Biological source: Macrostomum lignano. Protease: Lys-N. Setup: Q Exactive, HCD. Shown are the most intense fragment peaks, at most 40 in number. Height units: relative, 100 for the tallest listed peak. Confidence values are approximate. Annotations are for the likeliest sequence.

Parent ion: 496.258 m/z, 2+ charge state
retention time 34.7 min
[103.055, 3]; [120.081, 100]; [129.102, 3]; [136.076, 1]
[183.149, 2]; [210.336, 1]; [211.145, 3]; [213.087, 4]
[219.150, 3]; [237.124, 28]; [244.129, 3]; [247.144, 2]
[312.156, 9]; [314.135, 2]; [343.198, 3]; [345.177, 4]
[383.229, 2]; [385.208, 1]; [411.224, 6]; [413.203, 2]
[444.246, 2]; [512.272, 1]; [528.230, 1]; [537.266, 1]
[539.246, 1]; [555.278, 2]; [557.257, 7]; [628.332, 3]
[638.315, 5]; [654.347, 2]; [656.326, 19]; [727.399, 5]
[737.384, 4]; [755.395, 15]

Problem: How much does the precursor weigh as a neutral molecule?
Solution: Neutral mass = 2 × (m/z − 1.00728) = 990.501 Da.

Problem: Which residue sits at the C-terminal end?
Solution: It is alanine (A).

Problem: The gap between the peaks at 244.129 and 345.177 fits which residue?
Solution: Subtraction gives 101.048, which matches the residue mass of threonine (T) (101.048).

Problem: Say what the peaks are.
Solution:
  120.081 F immonium
  213.087 int. PD
  219.150 int. VF-CO
  237.124 y2
  244.129 b2
  247.144 int. VF
  312.156 int. PDV
  314.135 int. DTP
  345.177 b3
  411.224 int. PDVV
  413.203 int. TPDV
  539.246 b5-H2O
  557.257 b5
  628.332 a6
  638.315 b6-H2O
  656.326 b6
  727.399 a7
  737.384 b7-H2O
  755.395 b7

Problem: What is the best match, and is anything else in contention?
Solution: KDTPDVVFA [99%]

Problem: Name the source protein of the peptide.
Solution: Thioredoxin (BOX15_Mlig015572g1, A0A267H3K2), residues 47 to 55; number of other genes with the same peptide: 1.

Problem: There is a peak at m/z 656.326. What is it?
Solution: The peak at m/z 656.326 belongs to b6, i.e. the first 6 residues (KDTPDV), charge 1+.

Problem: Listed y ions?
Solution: y2.

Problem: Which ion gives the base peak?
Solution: Peak at m/z 120.081, assigned F immonium: the immonium ion of phenylalanine.